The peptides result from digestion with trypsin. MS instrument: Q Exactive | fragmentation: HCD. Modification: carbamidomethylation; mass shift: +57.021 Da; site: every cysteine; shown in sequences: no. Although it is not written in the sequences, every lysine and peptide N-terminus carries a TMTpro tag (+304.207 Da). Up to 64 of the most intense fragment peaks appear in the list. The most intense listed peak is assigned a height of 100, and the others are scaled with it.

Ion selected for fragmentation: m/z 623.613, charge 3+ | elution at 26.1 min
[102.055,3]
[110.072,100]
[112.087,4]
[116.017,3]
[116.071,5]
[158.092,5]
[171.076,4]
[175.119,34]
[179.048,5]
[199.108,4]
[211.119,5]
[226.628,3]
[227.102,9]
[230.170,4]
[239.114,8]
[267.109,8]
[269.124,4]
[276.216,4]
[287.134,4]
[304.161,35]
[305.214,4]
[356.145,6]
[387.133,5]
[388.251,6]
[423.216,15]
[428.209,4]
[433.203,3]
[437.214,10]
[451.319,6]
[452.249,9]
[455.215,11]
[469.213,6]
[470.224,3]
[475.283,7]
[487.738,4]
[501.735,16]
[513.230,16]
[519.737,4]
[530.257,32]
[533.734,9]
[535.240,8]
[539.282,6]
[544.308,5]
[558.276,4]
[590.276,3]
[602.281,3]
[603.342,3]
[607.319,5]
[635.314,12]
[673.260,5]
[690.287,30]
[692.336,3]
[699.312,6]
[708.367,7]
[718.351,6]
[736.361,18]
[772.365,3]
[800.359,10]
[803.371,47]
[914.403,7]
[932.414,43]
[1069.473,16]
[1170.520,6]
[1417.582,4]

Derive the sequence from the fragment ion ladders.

The precursor has m/z 623.613 and charge 3+, which gives a neutral mass of 1867.817 Da.

y series, read from the C-terminus, beginning at water plus a proton (19.018):
y1 175.119: +156.101 = R
y2 304.161: +129.042 = E
y3 433.203: +129.042 = E
y4 530.257: +97.054 = P
y5 690.287: +160.030 = C(+57.02)
y6 803.371: +113.084 = L/I
y7 932.414: +129.043 = E
y8 1069.473: +137.059 = H
y9 1170.520: +101.047 = T
y11 1417.582: +247.062 = perhaps C(+57.02) + S (order unknown)
Whole peptide (MH+) minus the last y ion: 451.24 = M(+15.99) with the terminal +304.21

Start at 1.007 (a proton) and follow the b series from the N-terminus:
b1 452.249: +451.242 = M(+15.99) with the terminal +304.21
b2 539.282: +87.033 = S
b3 699.312: +160.030 = C(+57.02)
b4 800.359: +101.047 = T

Record: peptide M[Oxidation]SCTHELCPEER, matched; mass 1867.819 Da, calculated. The mass differences alone cannot distinguish L from I.

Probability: 99%
Fragment ions: 175.12 -> y1, 304.16 -> y2, 433.20 -> y3, 530.26 -> y4, 690.29 -> y5, 803.37 -> y6, 932.41 -> y7, 1069.47 -> y8, 535.24 -> y8^2+, 1170.52 -> y9, 1417.58 -> y11, 452.25 -> b1, 539.28 -> b2, 699.31 -> b3, 800.36 -> b4, 469.21 -> b5^2+, 533.73 -> b6^2+, 590.28 -> b7^2+, 158.09 -> y1-17, 287.13 -> y2-17, 513.23 -> y4-17, 673.26 -> y5-17, 914.40 -> y7-18, 475.28 -> b2-64, 635.31 -> b3-64, 736.36 -> b4-64, 772.37 -> a4, 602.28 -> p-64^3+, 199.11 -> internal-PE-28, 211.12 -> internal-TH-28, 227.10 -> internal-PE, 239.11 -> internal-TH, 267.11 -> internal-HE, 356.15 -> internal-PEE, 387.13 -> internal-CPE, 102.06 -> imm. E, 110.07 -> imm. H, 112.09 -> imm. R-17, 305.21 -> intact tag